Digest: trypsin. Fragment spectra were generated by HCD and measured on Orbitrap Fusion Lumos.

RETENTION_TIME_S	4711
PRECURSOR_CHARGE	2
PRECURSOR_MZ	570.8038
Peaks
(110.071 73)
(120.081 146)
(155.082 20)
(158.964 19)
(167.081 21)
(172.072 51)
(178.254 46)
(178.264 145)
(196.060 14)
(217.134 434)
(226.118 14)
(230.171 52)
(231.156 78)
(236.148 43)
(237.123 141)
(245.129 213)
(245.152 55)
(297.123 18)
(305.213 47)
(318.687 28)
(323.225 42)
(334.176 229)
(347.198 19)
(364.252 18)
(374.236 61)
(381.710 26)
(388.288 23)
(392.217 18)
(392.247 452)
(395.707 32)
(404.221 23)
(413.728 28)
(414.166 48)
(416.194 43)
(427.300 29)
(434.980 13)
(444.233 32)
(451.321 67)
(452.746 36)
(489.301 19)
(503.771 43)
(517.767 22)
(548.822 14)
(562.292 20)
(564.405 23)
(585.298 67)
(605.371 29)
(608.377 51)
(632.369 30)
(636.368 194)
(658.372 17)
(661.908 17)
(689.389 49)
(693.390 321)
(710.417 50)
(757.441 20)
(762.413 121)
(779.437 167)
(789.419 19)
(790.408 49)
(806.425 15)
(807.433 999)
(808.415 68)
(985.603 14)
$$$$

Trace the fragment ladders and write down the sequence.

Since the precursor at m/z 570.8038 has charge 2+, its neutral mass is 1139.593 Da.

b series from the N-terminal end, starting value H+ (1.007):
b1 392.247: +391.240 = S with the terminal +304.21
b2 489.301: +97.054 = P
b3 636.368: +147.067 = F
b4 693.390: +57.022 = G
b5 807.433: +114.043 = N
Difference between MH+ less water and the last b ion: 315.16 = residues left unassigned

What the steps support is [+304.2071]-SPFGN(315.16 Da); they leave the rest open.

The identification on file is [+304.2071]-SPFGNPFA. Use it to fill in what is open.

The gap of 315.16 is PFA, calculated 315.158.
The whole peptide comes to 1139.594 Da, against 1139.593 measured.

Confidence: 99%
Fragment ions:
- 120.081: immonium F
- 172.072: GN internal
- 217.134: PF-CO internal
- 237.123: y2
- 245.129: PF internal
- 305.213: tag ion
- 334.176: y3
- 364.252: a1
- 392.247: b1
- 416.194: PFGN internal
- 489.301: b2
- 562.292: parent-NH3++
- 608.377: a3
- 636.368: b3
- 693.390: b4
- 779.437: a5
- 789.419: b5-H2O
- 790.408: b5-NH3
- 807.433: b5